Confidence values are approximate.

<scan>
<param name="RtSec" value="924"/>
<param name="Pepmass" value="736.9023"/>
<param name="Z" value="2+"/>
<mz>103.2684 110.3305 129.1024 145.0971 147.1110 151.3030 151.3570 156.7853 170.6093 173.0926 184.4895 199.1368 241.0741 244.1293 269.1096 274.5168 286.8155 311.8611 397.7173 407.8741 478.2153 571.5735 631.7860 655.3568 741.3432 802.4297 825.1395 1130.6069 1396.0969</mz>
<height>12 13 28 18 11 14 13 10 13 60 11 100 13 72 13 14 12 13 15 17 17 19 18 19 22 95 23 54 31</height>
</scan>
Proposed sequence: TAAVAEKPVKDTDK
Probability correct: 0.90
Elemental formula: C63H109N17O23
Monoisotopic mass: 1471.7882 Da
Share of listed intensity explained: 46%
Backbone bonds with an ion: 6 of 13
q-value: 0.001
Source protein: Protein RecA (recA, A0A0B7H0C5)
Protein positions: 366-379
Marked peaks:
- 147.11: y(1)+
- 478.22: y(4)+
- 802.43: y(7)+
- 1130.61: y(10)+
- 173.09: b(2)+
- 244.13: b(3)+
- 129.10: y(1)-H2O+
- 145.10: a(2)+

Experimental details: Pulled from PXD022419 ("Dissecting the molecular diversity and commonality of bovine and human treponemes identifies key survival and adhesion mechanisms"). Experimental condition: organism: Treponema phagedenis; material: cell pellet. Enzyme used for proteolysis: trypsin. Spectra were acquired on Q Exactive.